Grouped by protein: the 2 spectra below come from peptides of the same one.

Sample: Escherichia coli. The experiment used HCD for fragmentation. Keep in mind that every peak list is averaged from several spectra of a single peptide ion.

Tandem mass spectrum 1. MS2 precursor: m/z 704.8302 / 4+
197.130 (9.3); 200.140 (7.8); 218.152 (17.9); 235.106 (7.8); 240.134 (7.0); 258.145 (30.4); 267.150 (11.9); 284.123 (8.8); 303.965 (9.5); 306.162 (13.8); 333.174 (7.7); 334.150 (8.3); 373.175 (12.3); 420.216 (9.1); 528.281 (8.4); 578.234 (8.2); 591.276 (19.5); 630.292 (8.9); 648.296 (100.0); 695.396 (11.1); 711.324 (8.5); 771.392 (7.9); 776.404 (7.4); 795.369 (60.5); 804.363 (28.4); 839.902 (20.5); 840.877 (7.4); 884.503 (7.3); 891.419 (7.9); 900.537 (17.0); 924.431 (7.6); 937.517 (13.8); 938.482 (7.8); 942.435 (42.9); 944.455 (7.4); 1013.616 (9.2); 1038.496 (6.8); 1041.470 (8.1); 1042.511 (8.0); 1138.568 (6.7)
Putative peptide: AKKDWFDFYGYADAPVFFGGNSDAK
Estimated probability: 99%
Fragment ions:
197.130 int PV
200.140 b2
218.152 y2
235.106 int YA
284.123 int DAP
306.162 b5-H2O++
333.174 y3
334.150 int WF
420.216 y4
591.276 y6
630.292 y7-H2O
648.296 y7
711.324 b11++
776.404 b6
795.369 y8
804.363 b13++
839.902 b14++
891.419 b7
924.431 y9-H2O
942.435 y9
1038.496 b8
1041.470 y10
1138.568 y11

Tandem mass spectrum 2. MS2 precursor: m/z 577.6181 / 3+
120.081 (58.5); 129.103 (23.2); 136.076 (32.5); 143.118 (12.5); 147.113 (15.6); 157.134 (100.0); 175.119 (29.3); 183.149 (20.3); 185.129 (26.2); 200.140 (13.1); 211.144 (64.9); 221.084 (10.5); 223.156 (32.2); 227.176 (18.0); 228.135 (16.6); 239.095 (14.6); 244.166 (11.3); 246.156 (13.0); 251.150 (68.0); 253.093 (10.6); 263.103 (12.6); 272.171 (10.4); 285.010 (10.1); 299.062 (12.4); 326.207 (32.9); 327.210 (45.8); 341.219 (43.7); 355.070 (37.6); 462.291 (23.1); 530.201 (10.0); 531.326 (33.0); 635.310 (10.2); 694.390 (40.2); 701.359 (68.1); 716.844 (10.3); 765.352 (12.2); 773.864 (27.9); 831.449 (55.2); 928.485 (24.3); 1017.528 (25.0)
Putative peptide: ALNYDHWHYSVVAR
Estimated probability: 99%
Fragment ions:
136.076 immonium Y
157.134 a2
175.119 y1
185.129 b2
246.156 y2
327.210 y3-H2O
530.201 int NYDH
531.326 y5
635.310 y10++
694.390 y6
716.844 y11++
765.352 y12-NH3++
773.864 y12++
831.449 y7
1017.528 y8

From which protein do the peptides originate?
Nucleoside-specific channel-forming protein Tsx (tsx, P0A927).

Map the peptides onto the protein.
AKKDWFDFYGYADAPVFFGGNSDAK (65-89), ALNYDHWHYSVVAR (243-256).

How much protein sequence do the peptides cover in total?
13% of the sequence (39 out of 294 residues).